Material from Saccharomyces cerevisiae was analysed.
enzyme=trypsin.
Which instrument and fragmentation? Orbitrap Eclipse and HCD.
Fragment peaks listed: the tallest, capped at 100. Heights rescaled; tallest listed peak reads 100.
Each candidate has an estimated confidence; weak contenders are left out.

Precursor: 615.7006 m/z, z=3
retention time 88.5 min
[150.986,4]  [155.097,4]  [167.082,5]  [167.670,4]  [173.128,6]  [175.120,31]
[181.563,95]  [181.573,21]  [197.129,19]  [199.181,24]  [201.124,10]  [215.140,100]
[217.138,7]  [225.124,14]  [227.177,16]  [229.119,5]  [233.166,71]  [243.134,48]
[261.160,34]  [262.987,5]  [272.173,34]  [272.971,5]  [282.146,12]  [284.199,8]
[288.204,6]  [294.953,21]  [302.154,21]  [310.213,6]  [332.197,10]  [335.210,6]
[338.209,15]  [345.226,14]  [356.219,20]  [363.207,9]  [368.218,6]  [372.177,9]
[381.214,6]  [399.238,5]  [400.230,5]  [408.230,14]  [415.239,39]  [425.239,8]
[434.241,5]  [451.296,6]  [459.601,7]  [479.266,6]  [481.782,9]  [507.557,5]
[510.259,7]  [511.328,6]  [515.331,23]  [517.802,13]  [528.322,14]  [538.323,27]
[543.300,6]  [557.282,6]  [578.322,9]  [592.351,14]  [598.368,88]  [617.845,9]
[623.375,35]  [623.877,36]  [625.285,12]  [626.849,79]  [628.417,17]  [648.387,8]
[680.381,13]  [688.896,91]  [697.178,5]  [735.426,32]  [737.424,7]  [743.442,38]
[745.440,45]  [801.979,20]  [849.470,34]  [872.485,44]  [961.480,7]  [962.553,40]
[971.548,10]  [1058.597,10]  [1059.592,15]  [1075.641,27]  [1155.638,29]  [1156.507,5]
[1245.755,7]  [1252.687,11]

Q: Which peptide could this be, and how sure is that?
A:
#1 EIIIMK(+42.01)LLNHPNVLR - 99%

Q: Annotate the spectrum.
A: 175.12 = y1, 199.18 = int II-CO, 215.14 = a2, 225.12 = b2-H2O, 227.18 = int II, 243.13 = b2, 284.20 = int K(+42.01)L, 288.20 = y2, 302.15 = int MK(+42.01), 338.21 = b3-H2O, 356.22 = b3, 368.22 = y6 2+, 415.24 = int IMK(+42.01), 425.24 = y7 2+, 451.30 = b4-H2O, 481.78 = y8 2+, 511.33 = int K(+42.01)LLN, 528.32 = int IIMK(+42.01), 538.32 = y9 2+, 598.37 = y5, 623.38 = y10 2+, 623.88 = y10 2+ isotope, 680.38 = y11-NH3 2+, 688.90 = y11 2+, 735.43 = y6, 745.44 = y12 2+, 801.98 = y13 2+, 849.47 = y7, 962.55 = y8, 1075.64 = y9, 1245.76 = y10

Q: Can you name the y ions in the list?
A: y1, y2, y5, y6, y7, y8, y9, y10, y11, y12 and y13.

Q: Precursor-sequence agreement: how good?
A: By calculation the m/z is 615.6975, which means an error of +5.1 ppm.

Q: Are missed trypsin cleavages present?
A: None present.